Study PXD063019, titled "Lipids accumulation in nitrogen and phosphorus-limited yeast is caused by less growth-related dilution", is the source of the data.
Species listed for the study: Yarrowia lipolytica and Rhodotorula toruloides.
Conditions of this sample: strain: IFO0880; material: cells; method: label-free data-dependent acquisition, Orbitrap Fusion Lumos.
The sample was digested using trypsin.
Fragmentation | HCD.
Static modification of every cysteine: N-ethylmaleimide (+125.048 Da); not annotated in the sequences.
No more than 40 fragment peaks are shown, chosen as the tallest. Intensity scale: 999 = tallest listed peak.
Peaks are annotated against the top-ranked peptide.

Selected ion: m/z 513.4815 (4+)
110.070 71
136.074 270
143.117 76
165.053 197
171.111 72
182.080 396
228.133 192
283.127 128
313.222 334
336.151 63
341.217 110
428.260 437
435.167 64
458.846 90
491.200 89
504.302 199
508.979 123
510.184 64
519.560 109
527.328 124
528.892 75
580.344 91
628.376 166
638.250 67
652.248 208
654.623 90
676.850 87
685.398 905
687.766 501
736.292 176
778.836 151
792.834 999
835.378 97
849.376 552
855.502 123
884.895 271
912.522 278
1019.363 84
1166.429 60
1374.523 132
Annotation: Imm-H at 110.07, Imm-Y at 136.07, y1 at 182.08, y2 at 283.13, y3-18 at 336.15, b11(3+) at 435.17, b12(3+) at 458.85, b13(3+) at 491.20, precursor-18(4+) at 508.98, b9(2+) at 510.18, b14(3+) at 528.89, b11(2+) at 652.25, b12(2+) at 687.77, b13(2+) at 736.29, b14(2+) at 792.83, b15(2+) at 849.38, b16(2+) at 884.90, b9 at 1019.36, b10 at 1166.43, b12 at 1374.52
Proposed peptide: AGGHHSCEDFHAPILATY 99%
PTMs: only the fixed ones | Chemical formula: C91H127N25O28S | Calculated mass: 2049.9003 Da | Precursor error: -1.7 ppm | Share of listed intensity explained: 53% | Bonds covered: 9 of 17 | Neutral mass: 2049.897 Da | Order taken from the database: A1-D9